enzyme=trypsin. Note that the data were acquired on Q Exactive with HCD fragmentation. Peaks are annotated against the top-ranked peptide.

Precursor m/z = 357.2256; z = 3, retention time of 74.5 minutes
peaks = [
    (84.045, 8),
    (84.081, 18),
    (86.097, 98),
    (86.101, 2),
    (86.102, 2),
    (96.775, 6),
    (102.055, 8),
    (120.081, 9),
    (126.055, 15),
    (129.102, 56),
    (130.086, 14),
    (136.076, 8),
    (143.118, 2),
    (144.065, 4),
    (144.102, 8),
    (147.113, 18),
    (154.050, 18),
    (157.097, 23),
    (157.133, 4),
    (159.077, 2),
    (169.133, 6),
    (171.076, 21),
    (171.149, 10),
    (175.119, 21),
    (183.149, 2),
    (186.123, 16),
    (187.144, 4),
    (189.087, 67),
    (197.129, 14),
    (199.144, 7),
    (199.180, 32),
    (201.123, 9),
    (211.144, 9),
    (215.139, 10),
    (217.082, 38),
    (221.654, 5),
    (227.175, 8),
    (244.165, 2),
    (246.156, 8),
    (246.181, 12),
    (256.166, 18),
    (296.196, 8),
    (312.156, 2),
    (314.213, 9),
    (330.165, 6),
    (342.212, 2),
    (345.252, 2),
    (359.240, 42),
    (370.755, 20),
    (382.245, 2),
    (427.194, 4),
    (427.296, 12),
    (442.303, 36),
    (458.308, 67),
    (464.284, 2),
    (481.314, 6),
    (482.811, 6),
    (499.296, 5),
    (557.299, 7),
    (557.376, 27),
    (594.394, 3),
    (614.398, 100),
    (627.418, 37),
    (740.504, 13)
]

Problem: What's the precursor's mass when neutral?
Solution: 1068.655 Da, which is the difference m/z − 1.00728 multiplied by 3.

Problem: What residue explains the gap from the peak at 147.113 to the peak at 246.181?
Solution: Observed difference: 99.068. Matching residue: valine (V). Residue mass: 99.068.

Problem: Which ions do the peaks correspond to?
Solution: 147.113 (y1) | 246.181 (y2) | 345.252 (y3) | 442.303 (y4) | 221.654 (y4^2) | 627.418 (y6) | 314.213 (y6^2) | 740.504 (y7) | 370.755 (y7^2) | 427.296 (y8^2) | 217.082 (b2) | 330.165 (b3) | 129.102 (y1-H2O) | 130.086 (y1-NH3) | 482.811 (y9-H2O^2) | 312.156 (b3-H2O) | 189.087 (a2) | 296.196 (internal PVV) | 382.245 (internal GKPV) | 84.045 (immonium E-H2O) | 84.081 (immonium K-NH3) | 86.097 (immonium L/I) | 102.055 (immonium E)

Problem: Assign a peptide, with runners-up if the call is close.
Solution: SELLGKPVVK [99%]

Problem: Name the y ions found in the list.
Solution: y1, y2, y3, y4, y6, y7 and y8.